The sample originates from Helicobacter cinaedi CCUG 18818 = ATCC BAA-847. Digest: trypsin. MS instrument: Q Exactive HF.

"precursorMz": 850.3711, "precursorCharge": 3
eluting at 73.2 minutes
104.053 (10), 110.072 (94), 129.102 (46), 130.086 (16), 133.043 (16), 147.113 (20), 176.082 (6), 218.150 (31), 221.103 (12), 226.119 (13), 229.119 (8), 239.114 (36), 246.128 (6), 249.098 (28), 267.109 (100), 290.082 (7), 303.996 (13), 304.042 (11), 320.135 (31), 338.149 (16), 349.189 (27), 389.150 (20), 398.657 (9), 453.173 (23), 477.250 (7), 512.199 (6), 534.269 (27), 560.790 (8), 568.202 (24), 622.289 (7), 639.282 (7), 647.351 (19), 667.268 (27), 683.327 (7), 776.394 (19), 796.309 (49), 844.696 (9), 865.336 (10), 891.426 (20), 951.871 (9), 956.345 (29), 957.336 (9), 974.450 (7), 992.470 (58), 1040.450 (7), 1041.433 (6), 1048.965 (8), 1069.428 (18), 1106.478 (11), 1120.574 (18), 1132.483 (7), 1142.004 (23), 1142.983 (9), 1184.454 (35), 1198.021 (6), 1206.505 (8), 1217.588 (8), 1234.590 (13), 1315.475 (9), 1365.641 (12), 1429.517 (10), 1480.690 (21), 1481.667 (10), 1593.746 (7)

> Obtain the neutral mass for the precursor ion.
It comes to 2548.091 Da, via (m/z − 1.00728) × 3.

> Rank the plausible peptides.
HEAN[Deamidated]DVEC[Carbamidomethyl]IDMNKTDELGQMAK, confident, 99%

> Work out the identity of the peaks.
m/z 147.113: y1+
m/z 218.150: y2+
m/z 349.189: y3+
m/z 477.250: y4+
m/z 534.269: y5+
m/z 647.351: y6+
m/z 776.394: y7+
m/z 891.426: y8+
m/z 992.470: y9+
m/z 1120.574: y10+
m/z 560.790: y10++
m/z 1234.590: y11+
m/z 1365.641: y12+
m/z 683.327: y12++
m/z 1480.690: y13+
m/z 1593.746: y14+
m/z 1048.965: y18++
m/z 1106.478: y19++
m/z 1142.004: y20++
m/z 1206.505: y21++
m/z 267.109: b2+
m/z 338.149: b3+
m/z 453.173: b4+
m/z 568.202: b5+
m/z 667.268: b6+
m/z 796.309: b7+
m/z 398.657: b7++
m/z 956.345: b8+
m/z 1069.428: b9+
m/z 1184.454: b10+
m/z 1315.475: b11+
m/z 1429.517: b12+
m/z 951.871: b16++
m/z 129.102: y1-H2O+
m/z 130.086: y1-NH3+
m/z 974.450: y9-H2O+
m/z 1217.588: y11-NH3+
m/z 1040.450: y18-NH3++
m/z 1198.021: y21-NH3++
m/z 249.098: b2-H2O+
m/z 320.135: b3-H2O+
m/z 239.114: a2+
m/z 1041.433: a9+
m/z 844.696: parent-NH3+++
m/z 229.119: VE internal
m/z 290.082: EC[Carbamidomethyl] internal
m/z 389.150: VEC[Carbamidomethyl] internal
m/z 104.053: immonium M
m/z 110.072: immonium H
m/z 133.043: immonium C(cam)

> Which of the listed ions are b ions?
b2, b3, b4, b5, b6, b7, b8, b9, b10, b11, b12 and b16.

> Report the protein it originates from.
Methyl-accepting chemotaxis protein (HCBAA847_1823, A0AAI8QHS2), residues 373 to 394; the same sequence is also encoded elsewhere (other genes: 1).

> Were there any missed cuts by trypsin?
Missed cleavage count: 1; located after K13.

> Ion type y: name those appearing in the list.
y1, y2, y3, y4, y5, y6, y7, y8, y9, y10, y11, y12, y13, y14, y18, y19, y20 and y21.